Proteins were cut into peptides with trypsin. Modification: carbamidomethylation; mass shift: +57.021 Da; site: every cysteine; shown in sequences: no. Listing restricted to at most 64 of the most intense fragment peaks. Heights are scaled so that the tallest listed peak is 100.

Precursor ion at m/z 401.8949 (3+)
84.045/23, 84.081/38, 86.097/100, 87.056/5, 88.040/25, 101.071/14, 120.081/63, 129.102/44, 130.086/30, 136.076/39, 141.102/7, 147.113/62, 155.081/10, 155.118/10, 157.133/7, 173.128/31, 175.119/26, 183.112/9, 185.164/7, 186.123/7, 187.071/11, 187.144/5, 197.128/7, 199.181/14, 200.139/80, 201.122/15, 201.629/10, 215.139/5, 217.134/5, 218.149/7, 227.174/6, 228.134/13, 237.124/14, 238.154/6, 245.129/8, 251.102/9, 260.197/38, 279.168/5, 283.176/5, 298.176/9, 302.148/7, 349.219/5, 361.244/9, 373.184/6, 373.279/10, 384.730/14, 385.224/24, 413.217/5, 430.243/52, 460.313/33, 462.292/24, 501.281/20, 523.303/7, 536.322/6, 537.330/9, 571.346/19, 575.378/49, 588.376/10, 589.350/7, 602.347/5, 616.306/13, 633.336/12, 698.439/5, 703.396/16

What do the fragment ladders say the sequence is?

The 3+ precursor ion, m/z 401.8949, has neutral mass 1202.663 Da.

y ions: C-terminus first, starting mass water plus a proton (19.018):
y1 147.113: +128.095 = K
y2 260.197: +113.084 = L/I
y3 373.279: +113.082 = L/I
y4 460.313: +87.034 = S
y5 588.376: +128.063 = Q
y6 703.396: +115.020 = D
Taking the last y ion from MH+ leaves 500.27 = residues left unassigned

The b series is read from the N-terminus and starts from a proton (1.007):
b2 186.123: +185.116 = perhaps G + K (order unknown)
b3 283.176: +97.053 = P
b4 430.243: +147.067 = F
b5 501.281: +71.038 = A
b6 616.306: +115.025 = D

Partial sequence: [185.116]PFADQSLLK. Read L as L or I.

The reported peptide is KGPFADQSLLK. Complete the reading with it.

- KG: calculated 185.116, observed 185.116
The peptide's calculated mass is 1202.666 Da.

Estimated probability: 0.99
Annotated peaks:
86.10  immonium L/I
120.08  immonium F
147.11  y(1)
430.24  b(4)
129.10  y(1)-H2O
84.08  immonium K-NH3
260.20  y(2)
460.31  y(4)
173.13  int SL-CO
130.09  y(1)-NH3
88.04  immonium D
84.05  immonium Q-NH3
501.28  b(5)
571.35  y(5)-NH3
703.40  y(6)
201.12  int SL
199.18  int LL-CO
101.07  immonium Q
616.31  b(6)
187.07  int AD
373.28  y(3)
155.08  int GP
588.38  y(5)
183.11  int SL-H2O
245.13  int PF
186.12  b(2)
302.15  int GPF
227.17  int LL
373.18  int GPFA
187.14  y(3)++
413.22  b(4)-NH3
283.18  b(3)
217.13  int PF-CO